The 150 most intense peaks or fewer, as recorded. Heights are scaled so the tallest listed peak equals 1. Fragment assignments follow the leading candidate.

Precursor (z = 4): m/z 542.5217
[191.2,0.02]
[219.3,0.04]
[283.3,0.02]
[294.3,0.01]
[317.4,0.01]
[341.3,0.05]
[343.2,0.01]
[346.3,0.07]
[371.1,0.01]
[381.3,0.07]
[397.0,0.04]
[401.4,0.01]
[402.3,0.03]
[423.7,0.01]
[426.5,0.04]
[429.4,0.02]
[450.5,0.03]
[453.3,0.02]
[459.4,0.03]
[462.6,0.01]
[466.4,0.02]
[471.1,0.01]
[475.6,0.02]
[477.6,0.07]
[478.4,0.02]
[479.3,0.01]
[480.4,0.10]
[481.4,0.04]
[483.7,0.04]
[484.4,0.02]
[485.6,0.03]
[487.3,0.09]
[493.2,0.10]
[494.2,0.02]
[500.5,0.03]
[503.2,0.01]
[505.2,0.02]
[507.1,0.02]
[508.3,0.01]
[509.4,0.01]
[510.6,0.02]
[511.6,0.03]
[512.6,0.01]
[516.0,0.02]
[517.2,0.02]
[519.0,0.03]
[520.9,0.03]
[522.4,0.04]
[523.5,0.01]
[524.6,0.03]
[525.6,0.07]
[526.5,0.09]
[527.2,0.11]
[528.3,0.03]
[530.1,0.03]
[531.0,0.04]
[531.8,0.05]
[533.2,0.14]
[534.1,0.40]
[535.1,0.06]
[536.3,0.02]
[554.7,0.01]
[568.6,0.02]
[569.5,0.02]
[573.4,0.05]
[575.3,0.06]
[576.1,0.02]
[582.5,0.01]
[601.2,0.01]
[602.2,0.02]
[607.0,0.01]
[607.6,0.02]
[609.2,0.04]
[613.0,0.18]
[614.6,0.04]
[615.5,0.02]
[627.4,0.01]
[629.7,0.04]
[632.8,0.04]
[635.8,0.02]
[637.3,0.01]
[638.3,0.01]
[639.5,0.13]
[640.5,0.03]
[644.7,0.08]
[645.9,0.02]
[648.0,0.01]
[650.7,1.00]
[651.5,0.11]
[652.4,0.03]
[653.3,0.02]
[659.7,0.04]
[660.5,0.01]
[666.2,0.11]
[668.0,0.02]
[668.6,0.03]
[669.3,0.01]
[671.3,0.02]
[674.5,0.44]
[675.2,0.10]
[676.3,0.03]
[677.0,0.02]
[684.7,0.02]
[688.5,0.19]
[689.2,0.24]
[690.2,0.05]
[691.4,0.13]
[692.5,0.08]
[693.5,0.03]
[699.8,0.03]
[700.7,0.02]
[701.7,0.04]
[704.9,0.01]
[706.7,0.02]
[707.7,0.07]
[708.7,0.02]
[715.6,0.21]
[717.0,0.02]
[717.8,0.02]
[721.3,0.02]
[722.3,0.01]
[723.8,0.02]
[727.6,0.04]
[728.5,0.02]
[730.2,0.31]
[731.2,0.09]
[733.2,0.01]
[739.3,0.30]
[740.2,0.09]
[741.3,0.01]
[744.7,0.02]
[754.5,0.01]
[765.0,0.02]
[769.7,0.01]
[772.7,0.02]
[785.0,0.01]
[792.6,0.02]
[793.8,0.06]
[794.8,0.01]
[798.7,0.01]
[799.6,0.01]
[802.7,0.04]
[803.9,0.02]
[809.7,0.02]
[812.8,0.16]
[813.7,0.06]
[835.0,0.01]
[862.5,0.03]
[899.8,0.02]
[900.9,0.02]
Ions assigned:
381.3: y3
493.2: b14+++
527.2: y4-NH3
528.3: y4-NH3 isotope
533.2: b10++
650.7: y17+++
674.5: b18+++ or y18+++
688.5: b13++
691.4: y5
692.5: y5 isotope
730.2: b14-H2O++ or b14-NH3++
739.3: b14++
812.8: b15++
Suggested sequence: FAIIHGDGPRPDVTFYSM[Oxidation]K
ID confidence: fairly confident
Modified residues: oxidation on M18; Molecular formula: C99H147N25O28S; Precursor error: +0.4 ppm; Intensity explained: 37%; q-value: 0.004; Order taken from the database: F1-A2, I3-R10, P11-V13, S17-K19

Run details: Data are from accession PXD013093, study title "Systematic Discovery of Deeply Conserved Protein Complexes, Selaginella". The material is from Selaginella moellendorffii. The digest was prepared with trypsin. Acquisition instrument: Orbitrap Fusion Lumos. The fragment scans are low resolution (about ±0.5 m/z).